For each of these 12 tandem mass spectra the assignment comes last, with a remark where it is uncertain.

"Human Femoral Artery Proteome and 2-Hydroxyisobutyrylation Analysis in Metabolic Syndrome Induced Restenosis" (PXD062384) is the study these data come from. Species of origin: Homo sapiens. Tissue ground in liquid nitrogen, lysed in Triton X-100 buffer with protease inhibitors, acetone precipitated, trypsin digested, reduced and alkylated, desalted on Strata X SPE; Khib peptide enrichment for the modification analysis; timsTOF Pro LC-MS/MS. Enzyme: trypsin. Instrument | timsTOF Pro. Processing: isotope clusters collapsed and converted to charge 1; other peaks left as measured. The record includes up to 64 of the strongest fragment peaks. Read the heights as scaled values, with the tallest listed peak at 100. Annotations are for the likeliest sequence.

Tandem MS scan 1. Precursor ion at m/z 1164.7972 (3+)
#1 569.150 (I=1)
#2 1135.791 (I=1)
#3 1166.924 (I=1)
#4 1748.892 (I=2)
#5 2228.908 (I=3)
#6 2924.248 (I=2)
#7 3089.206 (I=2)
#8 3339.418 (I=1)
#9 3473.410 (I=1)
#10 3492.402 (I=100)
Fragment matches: 2228.908 = y18+; 2924.248 = y24+; 569.150 = b4+; 3089.206 = b25+; 3492.402 = p+
Top candidate: C(cys)VC(cam)SPGYQLHPSQAYC(cam)TDDNEC(cam)LRDPC(cam)K
How sure: tentative
Other possibilities: none found
Neutral mass: 3491.370 Da

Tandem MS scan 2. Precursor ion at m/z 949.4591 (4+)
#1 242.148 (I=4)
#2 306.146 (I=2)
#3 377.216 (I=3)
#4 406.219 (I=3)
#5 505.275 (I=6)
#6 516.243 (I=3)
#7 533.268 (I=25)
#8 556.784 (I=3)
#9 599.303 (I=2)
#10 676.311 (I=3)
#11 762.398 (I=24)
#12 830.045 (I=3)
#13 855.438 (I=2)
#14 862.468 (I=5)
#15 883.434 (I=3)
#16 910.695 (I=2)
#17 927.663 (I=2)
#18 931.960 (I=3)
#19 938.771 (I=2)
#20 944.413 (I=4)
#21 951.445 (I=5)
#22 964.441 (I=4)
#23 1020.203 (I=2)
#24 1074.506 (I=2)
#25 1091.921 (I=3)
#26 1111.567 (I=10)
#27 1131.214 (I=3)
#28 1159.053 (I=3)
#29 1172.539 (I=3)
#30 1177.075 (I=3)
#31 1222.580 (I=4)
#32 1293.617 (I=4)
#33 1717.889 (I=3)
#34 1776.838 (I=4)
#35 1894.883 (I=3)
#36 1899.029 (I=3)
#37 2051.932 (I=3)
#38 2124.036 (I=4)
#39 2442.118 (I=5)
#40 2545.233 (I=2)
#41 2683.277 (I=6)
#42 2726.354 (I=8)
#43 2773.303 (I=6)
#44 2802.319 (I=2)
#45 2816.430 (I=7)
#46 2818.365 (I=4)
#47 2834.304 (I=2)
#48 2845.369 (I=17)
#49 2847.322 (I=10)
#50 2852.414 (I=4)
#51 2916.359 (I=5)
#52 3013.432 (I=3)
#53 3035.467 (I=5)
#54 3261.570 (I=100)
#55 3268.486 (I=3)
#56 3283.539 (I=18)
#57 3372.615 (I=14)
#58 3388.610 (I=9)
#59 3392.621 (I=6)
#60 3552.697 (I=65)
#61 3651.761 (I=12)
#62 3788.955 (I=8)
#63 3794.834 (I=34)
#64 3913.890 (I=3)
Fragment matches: 762.398 = y6+; 1111.567 = y9+; 2802.319 = y25+; 3261.570 = y29+; 3552.697 = y31+; 1776.838 = y31++; 3651.761 = y32+; 242.148 = b3+; 533.268 = b5+; 855.438 = b8+; 2683.277 = b25+; 3372.615 = y30-NH3+; 516.243 = b5-NH3+; 2916.359 = b27-NH3+; 505.275 = a5+
Top candidate: AAVYQPQPHPQPPPYGHC(cam)VTDSGVVYSVGMQWLK selected as M+1
How sure: tentative
Other possibilities: AAVYQPQPHPQ(deam)PPPYGHC(cam)VTDSGVVYSVGMQWLK - speculative
Neutral mass: 3793.807 Da (M+1 peak)

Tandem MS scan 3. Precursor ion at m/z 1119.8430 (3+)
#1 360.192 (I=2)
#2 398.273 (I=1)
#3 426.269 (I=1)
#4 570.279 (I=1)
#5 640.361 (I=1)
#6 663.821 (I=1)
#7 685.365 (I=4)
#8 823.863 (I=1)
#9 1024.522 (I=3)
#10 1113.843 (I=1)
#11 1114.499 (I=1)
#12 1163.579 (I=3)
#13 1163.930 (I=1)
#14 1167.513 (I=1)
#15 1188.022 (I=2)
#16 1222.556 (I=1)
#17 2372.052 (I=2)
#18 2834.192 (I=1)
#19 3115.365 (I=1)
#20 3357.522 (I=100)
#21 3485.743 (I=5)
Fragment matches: 360.192 = y3+; 685.365 = y6+; 1024.522 = y9+; 570.279 = y10++; 1222.556 = y21++; 426.269 = b5+; 640.361 = b7+; 1113.843 = p-H2O+++; 3357.522 = p+
Top candidate: ALGALVDNC(cam)APGLC(cam)PDWEAWDPNQPVENAR with a sodium ion in place of a proton (+21.982 Da) (unlocalised)
How sure: tentative
Other possibilities: none found
Neutral mass: 3356.507 Da

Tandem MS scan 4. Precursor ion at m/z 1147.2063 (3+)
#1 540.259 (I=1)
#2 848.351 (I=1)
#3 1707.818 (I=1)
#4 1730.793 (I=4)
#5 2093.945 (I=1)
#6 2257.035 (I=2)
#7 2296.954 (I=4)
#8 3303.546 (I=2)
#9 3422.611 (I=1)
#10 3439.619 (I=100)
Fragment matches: 540.259 = b5+; 2093.945 = b18+; 2257.035 = b19+; 3439.619 = p+
Top candidate: HGMTLTSMYQNSNIQIHHYPN(-nh3)GIVTVNC(cam)AR
How sure: speculative
Other possibilities: HGMTLTSMYQNSNIQIHHYPNGIVTVN(-nh3)C(cam)AR - speculative
Neutral mass: 3438.597 Da

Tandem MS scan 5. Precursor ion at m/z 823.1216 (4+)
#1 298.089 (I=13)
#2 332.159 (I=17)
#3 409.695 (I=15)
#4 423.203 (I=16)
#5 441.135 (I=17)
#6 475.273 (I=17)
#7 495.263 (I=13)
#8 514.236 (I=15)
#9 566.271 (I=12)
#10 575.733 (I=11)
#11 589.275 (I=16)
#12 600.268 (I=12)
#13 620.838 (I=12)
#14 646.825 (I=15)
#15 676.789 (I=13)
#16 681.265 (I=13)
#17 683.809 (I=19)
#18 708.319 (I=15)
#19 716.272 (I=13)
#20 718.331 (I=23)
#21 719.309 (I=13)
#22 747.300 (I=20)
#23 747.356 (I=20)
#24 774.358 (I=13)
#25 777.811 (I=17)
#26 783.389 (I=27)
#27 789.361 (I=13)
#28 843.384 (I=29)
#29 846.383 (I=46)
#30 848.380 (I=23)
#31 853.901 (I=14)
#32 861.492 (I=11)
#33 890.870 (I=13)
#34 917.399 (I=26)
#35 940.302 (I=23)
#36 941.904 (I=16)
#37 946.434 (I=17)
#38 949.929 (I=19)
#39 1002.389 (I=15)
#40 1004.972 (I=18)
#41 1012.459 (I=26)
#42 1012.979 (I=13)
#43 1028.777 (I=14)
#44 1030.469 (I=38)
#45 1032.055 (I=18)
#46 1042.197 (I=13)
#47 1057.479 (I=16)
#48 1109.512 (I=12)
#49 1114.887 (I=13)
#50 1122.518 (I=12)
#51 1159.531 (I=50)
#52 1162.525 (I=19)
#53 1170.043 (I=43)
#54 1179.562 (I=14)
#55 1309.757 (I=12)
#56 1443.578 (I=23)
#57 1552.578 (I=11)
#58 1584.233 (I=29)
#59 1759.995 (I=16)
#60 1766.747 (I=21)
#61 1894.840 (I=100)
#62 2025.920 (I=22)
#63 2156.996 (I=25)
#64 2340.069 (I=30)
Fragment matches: no assignments
Top candidate: unidentified
Neutral mass: 3288.457 Da

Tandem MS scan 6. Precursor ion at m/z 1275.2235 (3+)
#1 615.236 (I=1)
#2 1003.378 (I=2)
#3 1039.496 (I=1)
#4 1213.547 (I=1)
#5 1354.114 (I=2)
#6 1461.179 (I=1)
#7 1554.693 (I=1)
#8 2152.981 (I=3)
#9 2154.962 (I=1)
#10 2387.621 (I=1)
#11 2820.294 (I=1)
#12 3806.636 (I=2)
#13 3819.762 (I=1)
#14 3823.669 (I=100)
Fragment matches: 1554.693 = y15+; 2152.981 = y21+; 1213.547 = y23++; 1354.114 = y26++; 615.236 = b7+; 1003.378 = b10+; 3823.669 = p+
Top candidate: GDQDAGAC(cam)EVNPLAC(cam)LPQAAAC(cam)APDLPAFSHGGFSHN(deam)
How sure: tentative
Other possibilities: none found
Neutral mass: 3822.649 Da

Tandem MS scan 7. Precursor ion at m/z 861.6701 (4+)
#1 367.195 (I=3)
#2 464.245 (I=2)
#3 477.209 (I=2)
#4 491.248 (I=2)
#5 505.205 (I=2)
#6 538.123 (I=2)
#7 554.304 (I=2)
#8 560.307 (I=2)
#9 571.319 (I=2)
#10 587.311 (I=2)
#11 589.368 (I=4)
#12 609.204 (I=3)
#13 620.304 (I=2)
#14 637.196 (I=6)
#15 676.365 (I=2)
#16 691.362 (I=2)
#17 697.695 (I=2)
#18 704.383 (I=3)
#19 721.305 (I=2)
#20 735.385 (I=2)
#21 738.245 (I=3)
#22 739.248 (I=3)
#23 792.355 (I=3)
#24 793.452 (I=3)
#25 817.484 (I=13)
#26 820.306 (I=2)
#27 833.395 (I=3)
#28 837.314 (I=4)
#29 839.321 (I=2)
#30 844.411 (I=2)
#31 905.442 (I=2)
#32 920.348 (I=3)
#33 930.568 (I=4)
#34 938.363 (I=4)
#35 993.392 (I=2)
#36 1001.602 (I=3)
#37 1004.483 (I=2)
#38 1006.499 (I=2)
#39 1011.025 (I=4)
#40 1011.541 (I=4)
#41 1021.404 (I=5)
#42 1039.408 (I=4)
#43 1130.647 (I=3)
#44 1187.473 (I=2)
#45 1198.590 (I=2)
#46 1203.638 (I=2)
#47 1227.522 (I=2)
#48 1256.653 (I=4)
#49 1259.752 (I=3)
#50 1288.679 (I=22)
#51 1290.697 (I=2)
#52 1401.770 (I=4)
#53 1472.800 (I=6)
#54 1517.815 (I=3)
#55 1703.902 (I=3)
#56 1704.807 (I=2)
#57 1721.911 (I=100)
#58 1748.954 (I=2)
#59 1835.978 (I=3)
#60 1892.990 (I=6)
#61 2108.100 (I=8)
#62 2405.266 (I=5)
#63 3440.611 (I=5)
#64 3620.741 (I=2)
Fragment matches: 554.304 = y4+; 691.362 = y5+; 1288.679 = y11+; 1401.770 = y12+; 1472.800 = y13+; 793.452 = y14++; 1748.954 = y15+; 1835.978 = y16+; 1892.990 = y17+; 1011.025 = y19++; 2108.100 = y20+; 2405.266 = y23+; 538.123 = b4+; 637.196 = b5+; 738.245 = b6+; 837.314 = b7+; 938.363 = b8+; 1039.408 = b9+; 587.311 = y10-H2O++; 920.348 = b8-H2O+; 1021.404 = b9-H2O+; 609.204 = a5+
Top candidate: C(cys)EEGVTVTTPSLSGAGSYLALPALTNTHHELR
How sure: good
Other possibilities: none found
Modifications: cysteinylation on C1; Precursor error: +0.5 ppm; Bond coverage: 17 of 31; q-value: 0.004; Neutral mass: 3442.651 Da

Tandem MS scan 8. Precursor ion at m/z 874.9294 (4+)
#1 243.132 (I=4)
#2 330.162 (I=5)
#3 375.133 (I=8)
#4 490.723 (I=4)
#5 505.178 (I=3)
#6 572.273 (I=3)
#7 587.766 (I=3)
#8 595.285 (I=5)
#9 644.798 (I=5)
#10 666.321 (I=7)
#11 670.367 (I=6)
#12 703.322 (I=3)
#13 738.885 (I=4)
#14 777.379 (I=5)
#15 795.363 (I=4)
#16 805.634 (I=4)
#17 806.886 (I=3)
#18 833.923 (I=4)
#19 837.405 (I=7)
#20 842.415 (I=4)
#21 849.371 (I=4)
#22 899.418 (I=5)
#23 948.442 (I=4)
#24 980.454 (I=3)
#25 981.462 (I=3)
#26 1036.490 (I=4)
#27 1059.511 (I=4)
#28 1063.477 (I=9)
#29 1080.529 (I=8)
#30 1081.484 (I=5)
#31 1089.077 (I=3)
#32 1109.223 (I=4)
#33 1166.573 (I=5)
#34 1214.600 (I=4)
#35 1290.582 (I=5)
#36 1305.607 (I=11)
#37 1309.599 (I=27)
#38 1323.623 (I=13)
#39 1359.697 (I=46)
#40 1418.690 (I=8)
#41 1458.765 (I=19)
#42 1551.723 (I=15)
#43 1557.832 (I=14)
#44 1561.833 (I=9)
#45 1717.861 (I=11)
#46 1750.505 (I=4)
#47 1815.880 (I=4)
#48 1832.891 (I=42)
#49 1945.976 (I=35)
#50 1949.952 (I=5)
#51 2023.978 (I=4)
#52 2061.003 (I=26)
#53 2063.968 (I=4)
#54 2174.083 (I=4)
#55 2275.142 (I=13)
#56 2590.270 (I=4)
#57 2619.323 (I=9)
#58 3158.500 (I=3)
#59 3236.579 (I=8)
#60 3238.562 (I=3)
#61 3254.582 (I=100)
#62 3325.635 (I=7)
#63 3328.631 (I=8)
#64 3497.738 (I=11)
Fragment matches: 670.367 = y5+; 1359.697 = y12+; 1458.765 = y13+; 1557.832 = y14+; 1717.861 = y15+; 1832.891 = y16+; 1945.976 = y17+; 2061.003 = y18+; 2174.083 = y19+; 2275.142 = y20+; 3254.582 = y30+; 243.132 = b2+; 837.405 = b8+; 1323.623 = b13+; 1551.723 = b15+; 1815.880 = y16-NH3+; 3236.579 = y30-H2O+; 1305.607 = b13-H2O+; 1418.690 = b14-H2O+; 375.133 = int(N(deam)C(cam)V); 595.285 = int(PSSSHV)
Top candidate: IEPSSSHVAEGQTLDLN(deam)C(cam)VVPGQAHAQVTWHK
How sure: good
Other possibilities: none found
Modifications: deamidation on N17 and carbamidomethylation on C18; Precursor error: +1.3 ppm; Bond coverage: 12 of 31; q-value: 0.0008; Neutral mass: 3495.688 Da

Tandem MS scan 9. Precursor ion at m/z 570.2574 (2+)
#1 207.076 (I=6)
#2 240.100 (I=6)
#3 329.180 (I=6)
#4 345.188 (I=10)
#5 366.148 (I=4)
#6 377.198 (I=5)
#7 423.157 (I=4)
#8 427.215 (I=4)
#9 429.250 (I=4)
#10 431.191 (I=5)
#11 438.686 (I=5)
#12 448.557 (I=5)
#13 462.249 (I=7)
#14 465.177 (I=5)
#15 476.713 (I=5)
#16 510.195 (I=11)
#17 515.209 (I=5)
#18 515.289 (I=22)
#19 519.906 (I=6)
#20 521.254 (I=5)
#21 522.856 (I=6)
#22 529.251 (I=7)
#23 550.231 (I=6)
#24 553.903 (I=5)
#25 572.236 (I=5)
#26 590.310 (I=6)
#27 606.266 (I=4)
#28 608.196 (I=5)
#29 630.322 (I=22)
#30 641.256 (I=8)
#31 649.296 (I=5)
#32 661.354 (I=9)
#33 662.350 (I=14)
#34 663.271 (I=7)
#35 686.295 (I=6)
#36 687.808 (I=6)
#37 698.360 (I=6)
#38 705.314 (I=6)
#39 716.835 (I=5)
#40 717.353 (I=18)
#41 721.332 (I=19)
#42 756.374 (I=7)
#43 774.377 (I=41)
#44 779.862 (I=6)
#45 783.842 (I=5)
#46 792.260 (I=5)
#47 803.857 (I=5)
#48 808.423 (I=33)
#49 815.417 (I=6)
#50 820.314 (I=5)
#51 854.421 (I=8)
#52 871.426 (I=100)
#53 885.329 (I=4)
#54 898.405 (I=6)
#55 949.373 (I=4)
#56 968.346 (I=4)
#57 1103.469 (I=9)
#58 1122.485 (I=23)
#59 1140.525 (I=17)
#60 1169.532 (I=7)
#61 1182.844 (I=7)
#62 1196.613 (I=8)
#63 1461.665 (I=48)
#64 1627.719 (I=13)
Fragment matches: no assignments
Top candidate: not identified
Neutral mass: 1138.500 Da

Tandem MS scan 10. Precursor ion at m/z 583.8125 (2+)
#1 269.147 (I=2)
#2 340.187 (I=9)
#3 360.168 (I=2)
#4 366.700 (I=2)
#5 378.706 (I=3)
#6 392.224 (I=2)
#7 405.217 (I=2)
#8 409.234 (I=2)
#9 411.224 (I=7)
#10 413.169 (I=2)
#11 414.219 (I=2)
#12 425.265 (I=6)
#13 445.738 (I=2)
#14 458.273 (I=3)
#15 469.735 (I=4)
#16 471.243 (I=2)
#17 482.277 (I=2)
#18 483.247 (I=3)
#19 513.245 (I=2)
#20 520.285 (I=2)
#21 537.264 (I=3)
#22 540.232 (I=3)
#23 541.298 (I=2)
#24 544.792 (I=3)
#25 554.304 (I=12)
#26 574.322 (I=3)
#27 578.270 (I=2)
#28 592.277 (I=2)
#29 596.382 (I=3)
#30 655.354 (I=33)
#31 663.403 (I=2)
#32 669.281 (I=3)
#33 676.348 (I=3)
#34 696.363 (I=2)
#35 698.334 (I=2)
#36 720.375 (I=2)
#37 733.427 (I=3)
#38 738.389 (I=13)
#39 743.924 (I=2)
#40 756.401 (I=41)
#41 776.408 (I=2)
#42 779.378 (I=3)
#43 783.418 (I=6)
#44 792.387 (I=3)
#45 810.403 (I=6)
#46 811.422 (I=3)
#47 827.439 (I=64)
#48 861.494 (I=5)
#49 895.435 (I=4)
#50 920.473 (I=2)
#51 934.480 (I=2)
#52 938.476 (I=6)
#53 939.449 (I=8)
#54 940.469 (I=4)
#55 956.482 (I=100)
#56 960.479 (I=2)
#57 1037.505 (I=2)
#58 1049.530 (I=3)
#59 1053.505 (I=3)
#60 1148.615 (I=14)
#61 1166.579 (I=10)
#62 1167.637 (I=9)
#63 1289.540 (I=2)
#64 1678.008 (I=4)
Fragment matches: 425.265 = y3+; 554.304 = y4+; 655.354 = y5+; 756.401 = y6+; 378.706 = y6++; 827.439 = y7+; 414.219 = y7++; 956.482 = y8+; 340.187 = b3+; 411.224 = b4+; 738.389 = y6-H2O+; 405.217 = y7-H2O++; 938.476 = y8-H2O+; 939.449 = y8-NH3+; 469.735 = y8-H2O++
Top candidate: (+26)-ALEATTEHIR
How sure: fair
Other possibilities: none found
Neutral mass: 1165.610 Da

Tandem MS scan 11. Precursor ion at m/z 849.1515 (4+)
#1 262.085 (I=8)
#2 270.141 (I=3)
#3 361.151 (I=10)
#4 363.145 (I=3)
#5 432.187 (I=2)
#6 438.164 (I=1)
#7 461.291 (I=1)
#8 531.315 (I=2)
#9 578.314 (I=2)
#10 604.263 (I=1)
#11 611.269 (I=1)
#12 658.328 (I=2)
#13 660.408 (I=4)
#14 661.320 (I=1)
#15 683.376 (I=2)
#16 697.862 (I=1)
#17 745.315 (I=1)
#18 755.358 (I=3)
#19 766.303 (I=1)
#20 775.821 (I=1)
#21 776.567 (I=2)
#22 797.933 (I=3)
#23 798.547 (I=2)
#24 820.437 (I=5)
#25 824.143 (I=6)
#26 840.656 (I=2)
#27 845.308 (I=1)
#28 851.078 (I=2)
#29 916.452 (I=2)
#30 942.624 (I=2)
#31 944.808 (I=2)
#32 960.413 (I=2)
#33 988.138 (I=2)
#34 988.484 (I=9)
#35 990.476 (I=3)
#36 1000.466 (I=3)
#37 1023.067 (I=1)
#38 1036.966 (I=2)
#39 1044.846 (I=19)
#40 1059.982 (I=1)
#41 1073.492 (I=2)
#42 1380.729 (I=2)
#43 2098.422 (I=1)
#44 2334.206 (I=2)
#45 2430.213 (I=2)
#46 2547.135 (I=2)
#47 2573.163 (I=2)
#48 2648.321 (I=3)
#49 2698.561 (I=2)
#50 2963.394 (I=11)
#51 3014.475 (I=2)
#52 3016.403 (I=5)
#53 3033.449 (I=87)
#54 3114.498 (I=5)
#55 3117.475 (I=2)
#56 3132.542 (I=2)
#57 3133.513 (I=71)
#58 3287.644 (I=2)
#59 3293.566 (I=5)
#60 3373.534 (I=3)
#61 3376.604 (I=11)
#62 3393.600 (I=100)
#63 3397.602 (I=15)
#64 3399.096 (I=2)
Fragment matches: no assignments
Top candidate: unidentified
Neutral mass: 3392.577 Da

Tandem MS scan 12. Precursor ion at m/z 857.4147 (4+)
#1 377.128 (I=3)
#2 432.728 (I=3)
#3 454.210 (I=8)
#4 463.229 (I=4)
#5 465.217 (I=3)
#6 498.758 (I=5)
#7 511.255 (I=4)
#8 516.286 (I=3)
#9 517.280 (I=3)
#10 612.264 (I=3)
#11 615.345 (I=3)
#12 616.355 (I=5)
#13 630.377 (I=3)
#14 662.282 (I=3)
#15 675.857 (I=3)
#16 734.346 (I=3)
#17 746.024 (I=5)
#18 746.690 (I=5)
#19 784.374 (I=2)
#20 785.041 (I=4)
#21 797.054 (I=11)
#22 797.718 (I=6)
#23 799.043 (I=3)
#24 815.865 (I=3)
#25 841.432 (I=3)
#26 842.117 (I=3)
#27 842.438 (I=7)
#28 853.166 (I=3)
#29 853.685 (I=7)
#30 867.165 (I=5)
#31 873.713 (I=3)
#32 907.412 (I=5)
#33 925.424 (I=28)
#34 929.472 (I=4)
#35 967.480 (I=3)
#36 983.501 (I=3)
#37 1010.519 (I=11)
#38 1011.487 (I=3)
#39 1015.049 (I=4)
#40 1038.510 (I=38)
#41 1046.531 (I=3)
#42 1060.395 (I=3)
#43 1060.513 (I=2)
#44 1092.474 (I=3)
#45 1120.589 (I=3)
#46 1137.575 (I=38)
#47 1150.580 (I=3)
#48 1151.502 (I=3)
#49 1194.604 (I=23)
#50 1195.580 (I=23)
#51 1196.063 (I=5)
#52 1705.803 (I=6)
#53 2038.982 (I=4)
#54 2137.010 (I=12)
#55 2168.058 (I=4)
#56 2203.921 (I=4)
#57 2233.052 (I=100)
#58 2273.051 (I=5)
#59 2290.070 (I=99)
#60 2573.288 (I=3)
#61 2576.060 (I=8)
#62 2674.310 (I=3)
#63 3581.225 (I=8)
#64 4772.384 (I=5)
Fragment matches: 517.280 = y4+; 630.377 = y5+; 842.438 = y7+; 929.472 = y8+; 967.480 = y16++; 2233.052 = y19+; 2290.070 = y20+; 797.054 = y21+++; 1011.487 = y27+++; 925.424 = b8+; 1038.510 = b9+; 1137.575 = b10+; 1194.604 = b11+; 2273.051 = y20-NH3+; 377.128 = b3-H2O+; 907.412 = b8-H2O+; 454.210 = b8-H2O++; 1010.519 = a9+; 853.166 = p-NH3++++; 516.286 = int(PGFTI)
Top candidate: FSC(cam)KPGFTIVGPN(deam)SVQC(cam)YHFGLSPDLPIC(cam)K
How sure: tentative
Other possibilities: FSC(cam)KPGFTIVGPNSVQ(deam)C(cam)YHFGLSPDLPIC(cam)K - speculative
Neutral mass: 3425.630 Da